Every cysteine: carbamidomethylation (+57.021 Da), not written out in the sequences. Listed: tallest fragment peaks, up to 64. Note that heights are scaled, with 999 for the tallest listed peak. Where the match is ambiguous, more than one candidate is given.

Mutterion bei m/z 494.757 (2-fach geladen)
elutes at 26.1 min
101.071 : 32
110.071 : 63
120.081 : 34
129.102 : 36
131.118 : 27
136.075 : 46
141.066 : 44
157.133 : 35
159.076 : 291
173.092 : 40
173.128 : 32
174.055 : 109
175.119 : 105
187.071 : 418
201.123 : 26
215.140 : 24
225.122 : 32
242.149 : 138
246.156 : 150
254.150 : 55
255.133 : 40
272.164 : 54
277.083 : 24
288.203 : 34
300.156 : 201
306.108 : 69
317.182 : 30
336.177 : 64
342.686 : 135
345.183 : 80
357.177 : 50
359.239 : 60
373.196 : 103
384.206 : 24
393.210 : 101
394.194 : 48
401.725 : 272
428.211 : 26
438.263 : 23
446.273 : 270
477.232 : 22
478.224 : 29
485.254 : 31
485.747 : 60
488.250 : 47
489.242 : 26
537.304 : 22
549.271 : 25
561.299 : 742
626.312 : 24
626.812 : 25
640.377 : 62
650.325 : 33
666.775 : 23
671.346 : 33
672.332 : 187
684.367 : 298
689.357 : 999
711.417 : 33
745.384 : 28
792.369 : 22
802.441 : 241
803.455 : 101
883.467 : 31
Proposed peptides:
* DALQDSLAR [secure, 99%]
Modified residues: none | Molecular formula: C40H69N13O16 | Explained intensity: 70% | Measured neutral mass: 987.499 Da | Order not shown by the fragments: D1-A2
What each peak is:
101.071: immonium Q
159.076: a2
173.128: internal SL-CO
175.119: y1
187.071: b2
201.123: internal SL
242.149: internal LQ
246.156: y2
272.164: a3
300.156: b3
336.177: y6-H2O++
345.183: y6++
357.177: internal LQD
359.239: y3
393.210: y7-NH3++
401.725: y7++
428.211: b4
446.273: y4
485.747: parent-H2O++
561.299: y5
671.346: y6-H2O
672.332: y6-NH3
689.357: y6
802.441: y7

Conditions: Sample details: run type: standard. The experiment used HCD for fragmentation. Material: synthetic peptides.